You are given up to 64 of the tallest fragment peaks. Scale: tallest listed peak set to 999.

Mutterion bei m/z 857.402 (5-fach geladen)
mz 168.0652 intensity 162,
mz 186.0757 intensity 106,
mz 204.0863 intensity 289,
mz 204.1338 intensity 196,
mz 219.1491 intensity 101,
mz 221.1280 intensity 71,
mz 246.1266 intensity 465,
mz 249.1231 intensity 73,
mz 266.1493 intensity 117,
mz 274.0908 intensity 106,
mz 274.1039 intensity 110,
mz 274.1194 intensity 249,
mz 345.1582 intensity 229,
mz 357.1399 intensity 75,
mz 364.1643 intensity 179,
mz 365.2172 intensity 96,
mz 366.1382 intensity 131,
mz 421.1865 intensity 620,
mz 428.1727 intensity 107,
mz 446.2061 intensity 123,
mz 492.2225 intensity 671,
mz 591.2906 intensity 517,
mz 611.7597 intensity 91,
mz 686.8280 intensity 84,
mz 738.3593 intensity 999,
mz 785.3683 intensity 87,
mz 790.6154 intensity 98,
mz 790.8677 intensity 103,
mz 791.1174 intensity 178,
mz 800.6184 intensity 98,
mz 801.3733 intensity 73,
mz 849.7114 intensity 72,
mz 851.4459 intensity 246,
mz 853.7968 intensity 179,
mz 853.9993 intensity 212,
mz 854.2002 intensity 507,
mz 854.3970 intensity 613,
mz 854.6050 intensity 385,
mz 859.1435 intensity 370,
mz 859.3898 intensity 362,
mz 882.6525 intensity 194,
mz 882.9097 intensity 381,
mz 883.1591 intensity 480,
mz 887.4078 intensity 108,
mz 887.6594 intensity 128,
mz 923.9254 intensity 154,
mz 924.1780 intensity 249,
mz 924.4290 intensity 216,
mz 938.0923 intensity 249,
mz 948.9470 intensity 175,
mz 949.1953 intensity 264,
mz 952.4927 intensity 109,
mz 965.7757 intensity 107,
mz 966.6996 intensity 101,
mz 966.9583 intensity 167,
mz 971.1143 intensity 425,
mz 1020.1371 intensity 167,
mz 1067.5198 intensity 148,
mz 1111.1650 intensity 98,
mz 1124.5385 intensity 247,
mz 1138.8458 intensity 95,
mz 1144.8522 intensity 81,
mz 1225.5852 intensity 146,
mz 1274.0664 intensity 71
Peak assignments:
| m/z | ion |
|---|---|
| 204.1338 | y2+ +GK |
| 364.1643 | y3+ +C[Carbamidomethyl] |
| 421.1865 | y4+ +G |
| 492.2225 | y5+ +A |
| 591.2906 | y6+ +V |
| 738.3593 | y7+ +F |
| 851.4459 | y8+ +L |
| 952.4927 | y9+ +T |
| 1067.5198 | y10+ +D |
| 1124.5385 | y11+ +G |
| 1225.5852 | y12+ +T |
| 686.8280 | y13++ +F |
| 274.1194 | b2+ +C[Carbamidomethyl]L |
| 345.1582 | b3+ +A |
| 446.2061 | b4+ +T |
| 611.7597 | b11++ |
| 1274.0664 | b23++ |
| 849.7114 | b23+++ |
| 938.0923 | b26+++ +PPA |
| 971.1143 | b27+++ +V |
| 1020.1371 | b28+++ +F |
| 1111.1650 | b31+++ +TGD |
| 1144.8522 | b32+++ +T |
| 246.1266 | a2+ |
| 853.7968 | precursor-H2O^5 |
| 853.9993 | precursor-NH3^5 |
| 221.1280 | FT-CO internal |
| 249.1231 | FT internal |
| 266.1493 | PPA internal |
| 274.1039 | GSE internal |
| 365.2172 | PPAV internal |
| 854.2002 | precursor-NH3^5 isotope |
| 854.3970 | precursor-NH3^5 2nd isotope |
| 854.6050 | precursor-NH3^5 3rd isotope |
Sequence: C[Carbamidomethyl]LATPC[Carbamidomethyl]HTSGHIC[Carbamidomethyl]YFVSKPGGSEPPAVFTGDTLFVAGC[Carbamidomethyl]GK
Estimated confidence: 0.90
PTMs: carbamidomethylation on C1, carbamidomethylation on C6, carbamidomethylation on C13 and carbamidomethylation on C38
Share of listed intensity explained: 63%
Order taken from the database: C1-L2, P5-H11, I12-E23, P24-A26, G39-K40

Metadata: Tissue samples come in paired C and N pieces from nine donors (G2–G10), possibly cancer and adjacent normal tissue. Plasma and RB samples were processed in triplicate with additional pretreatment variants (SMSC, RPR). Cleaved with trypsin. Note that fragmentation was by HCD.